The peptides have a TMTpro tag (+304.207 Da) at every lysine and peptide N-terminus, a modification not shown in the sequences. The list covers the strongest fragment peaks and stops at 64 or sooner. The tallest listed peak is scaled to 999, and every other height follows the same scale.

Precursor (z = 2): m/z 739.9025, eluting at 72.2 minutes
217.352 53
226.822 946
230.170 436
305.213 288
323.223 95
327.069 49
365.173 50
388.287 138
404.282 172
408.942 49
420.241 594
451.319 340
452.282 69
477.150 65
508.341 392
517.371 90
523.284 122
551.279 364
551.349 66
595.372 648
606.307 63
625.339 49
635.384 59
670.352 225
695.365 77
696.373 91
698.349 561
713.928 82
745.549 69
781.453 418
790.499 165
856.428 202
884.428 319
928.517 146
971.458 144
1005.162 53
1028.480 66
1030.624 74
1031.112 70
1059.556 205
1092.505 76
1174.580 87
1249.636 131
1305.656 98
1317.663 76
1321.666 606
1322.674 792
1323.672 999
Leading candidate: DMFWSGK (prob. 0.99)
Chemical formula: C56[13C]14H105N11[15N]4O17S
Calculated mass: 1477.7885 Da
Matched intensity: 46%
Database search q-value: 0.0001
Assignments: 595.372 is y3 | 420.241 is b1 | 698.349 is b3 | 781.453 is y4 | 508.341 is y2 | 551.279 is b2 | 451.319 is y1 | 884.428 is b4 | 305.213 is tag ion | 670.352 is a3 | 1059.556 is y6 | 856.428 is a4 | 928.517 is y5 | 971.458 is b5 | 523.284 is a2 | 1028.480 is b6

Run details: This sample is of Bdellovibrio bacteriovorus HD100 origin. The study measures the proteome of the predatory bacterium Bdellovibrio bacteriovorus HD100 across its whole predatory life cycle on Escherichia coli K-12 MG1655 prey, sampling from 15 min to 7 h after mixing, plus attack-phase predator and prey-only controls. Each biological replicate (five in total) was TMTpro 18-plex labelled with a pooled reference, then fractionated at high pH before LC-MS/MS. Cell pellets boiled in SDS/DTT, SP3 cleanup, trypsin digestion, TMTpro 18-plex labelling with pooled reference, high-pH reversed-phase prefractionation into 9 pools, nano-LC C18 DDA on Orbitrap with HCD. Sample details: strain: HD100 and K-12 MG1655; material: cell pellet; genotype: wild type; medium: Ca/HEPES buffer. Peptides were produced with trypsin as the protease. The mass spectrometer was Orbitrap Fusion Lumos.